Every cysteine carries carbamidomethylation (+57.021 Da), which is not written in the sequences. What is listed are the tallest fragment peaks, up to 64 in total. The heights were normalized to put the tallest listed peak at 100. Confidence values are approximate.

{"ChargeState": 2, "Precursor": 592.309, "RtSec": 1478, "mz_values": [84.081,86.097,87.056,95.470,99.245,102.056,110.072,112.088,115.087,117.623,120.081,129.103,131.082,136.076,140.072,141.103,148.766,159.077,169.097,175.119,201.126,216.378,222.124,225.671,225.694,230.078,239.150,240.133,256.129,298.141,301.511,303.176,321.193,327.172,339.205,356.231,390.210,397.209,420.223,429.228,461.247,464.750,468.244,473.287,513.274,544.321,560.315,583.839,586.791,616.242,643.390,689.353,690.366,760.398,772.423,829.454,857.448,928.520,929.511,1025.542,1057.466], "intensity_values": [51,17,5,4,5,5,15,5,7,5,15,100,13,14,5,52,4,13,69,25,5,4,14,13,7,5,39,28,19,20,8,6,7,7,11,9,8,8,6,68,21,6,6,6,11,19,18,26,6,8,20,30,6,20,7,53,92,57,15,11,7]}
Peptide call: SAPAPAEVASAGR, probability 99%
PTMs: none; Elemental formula: C49H82N16O18; Cleavages seen: 10 of 12; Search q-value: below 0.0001; Measured neutral mass: 1182.603 Da; Residues the ladder does not order: S1-A2, A11-G12
Fragment ions:
immonium E: 102.056
immonium R-NH3: 112.088
a2+: 131.082
b2+: 159.077
y1+: 175.119
internal APA: 240.133
b3+: 256.129
internal PAE: 298.141
y3+: 303.176
b4+: 327.172
y4+: 390.210
internal PAEV: 397.209
y9-H2O++: 420.223
y9++: 429.228
y5+: 461.247
y10++: 464.750
internal PAEVA: 468.244
y11++: 513.274
y6+: 560.315
y7+: 689.353
y8+: 760.398
y9+: 857.448
y11+: 1025.542
Likely also present: QKVGEVAANIR [z=2] - b3+ 356.231, y4+ 473.287, y5+ 544.321, y6+ 643.390, y8+ 829.454, y9+ 928.520

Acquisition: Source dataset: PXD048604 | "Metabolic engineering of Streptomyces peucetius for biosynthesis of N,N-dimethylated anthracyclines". The material is from Streptomyces peucetius subsp. caesius. Digestion: trypsin. Instrument: Q Exactive HF; fragmentation: HCD.